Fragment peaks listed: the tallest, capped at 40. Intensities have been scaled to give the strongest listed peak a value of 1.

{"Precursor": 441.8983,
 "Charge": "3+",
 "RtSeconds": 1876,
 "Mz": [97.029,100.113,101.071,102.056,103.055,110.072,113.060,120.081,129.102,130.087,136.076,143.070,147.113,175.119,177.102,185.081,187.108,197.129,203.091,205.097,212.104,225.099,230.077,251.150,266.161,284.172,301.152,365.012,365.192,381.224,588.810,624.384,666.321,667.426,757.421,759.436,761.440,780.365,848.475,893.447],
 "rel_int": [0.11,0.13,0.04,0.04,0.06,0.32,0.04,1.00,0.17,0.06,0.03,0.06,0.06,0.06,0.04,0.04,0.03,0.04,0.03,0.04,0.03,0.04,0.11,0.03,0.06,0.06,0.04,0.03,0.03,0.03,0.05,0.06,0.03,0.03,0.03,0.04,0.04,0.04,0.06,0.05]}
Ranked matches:
1. FGGDVSHLNLHK, probability 0.99
Molecular formula: C59H90N18O17
Matched intensity: 69%
Bonds covered: 7 of 11
Measured neutral mass: 1322.673 Da
Peak labels:
- 147.11: y1
- 284.17: y2
- 624.38: y5
- 761.44: y6
- 381.22: y6++
- 848.48: y7
- 588.81: y11++
- 205.10: b2
- 129.10: y1-H2O
- 130.09: y1-NH3
- 266.16: y2-H2O
- 177.10: a2
- 187.11: int VS
- 225.10: int SH
- 230.08: int GGD
- 251.15: int HL
- 365.19: int HLN
- 110.07: immonium H
- 120.08: immonium F

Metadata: Protease: trypsin. Instrument: Q Exactive HF (fragmentation by HCD).